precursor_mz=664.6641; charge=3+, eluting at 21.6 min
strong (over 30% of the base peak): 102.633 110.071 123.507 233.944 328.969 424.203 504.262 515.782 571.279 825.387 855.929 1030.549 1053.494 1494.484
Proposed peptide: SGHHIDDLSPSIVRDESK
Certainty: 60%
Observed mass: 1990.970 Da
Annotation:
  855.929 y15(2+)
  1030.549 y9
  110.071 Imm-H
  515.782 y9(2+)

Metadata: The analysed material came from Eubacterium maltosivorans. Conditions of this sample: material: cells; medium: basal medium with 2.5 g/L peptone and 2.5 g/L yeast extract; time: late exponential phase. Peptides were generated by digestion with trypsin. Tandem mass spectra were obtained on Orbitrap Exploris 480 by means of HCD fragmentation.